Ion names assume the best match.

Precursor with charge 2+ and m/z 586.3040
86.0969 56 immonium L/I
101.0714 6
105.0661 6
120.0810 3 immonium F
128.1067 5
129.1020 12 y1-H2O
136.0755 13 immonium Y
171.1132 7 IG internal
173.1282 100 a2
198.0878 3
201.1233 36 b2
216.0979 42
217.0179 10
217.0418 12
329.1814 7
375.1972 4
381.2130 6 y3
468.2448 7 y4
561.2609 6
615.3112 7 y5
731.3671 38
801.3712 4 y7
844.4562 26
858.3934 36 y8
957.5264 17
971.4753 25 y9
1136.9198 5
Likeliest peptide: TVIGADFSYAK - very strong
PTMs: none
Formula: C54H82N12O17
Mass error: +1.2 ppm
Intensity explained: 63%
Bond coverage: 6 of 10
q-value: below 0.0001
Protein: Gfo/Idh/MocA family oxidoreductase (IGS65_001655, A0AAX1K433)
Neutral mass: 1170.593 Da
Stretches of unproven order: T1-V2, A5-D6, Y9-K11
Another precursor seems to contribute: SQLLGLADEAR (2+, m/z 586.82): b2 216.0979, b3 329.1814, y3 375.1972, y5 561.2609, y7 731.3671, y9 957.5264

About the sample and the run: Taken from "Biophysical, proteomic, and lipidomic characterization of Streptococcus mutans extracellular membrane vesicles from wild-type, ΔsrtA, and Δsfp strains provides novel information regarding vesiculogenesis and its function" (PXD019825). Organism of origin: Streptococcus mutans serotype C. Streptococcus mutans wild type and deletion mutants of sortase A and the 4'-phosphopantetheinyl transferase Sfp were compared. These runs are the proteomes of cytoplasmic membrane preparations from each strain. The design tests how the gene deletions change the membrane proteome. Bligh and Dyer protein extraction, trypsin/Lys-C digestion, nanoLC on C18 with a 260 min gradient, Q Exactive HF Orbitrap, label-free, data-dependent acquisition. Sample conditions: material: cytoplasmic membrane; medium: Terleckyj defined medium; genotype: sfp deletion. Digestion was done with trypsin. Analysis was carried out on Q Exactive HF.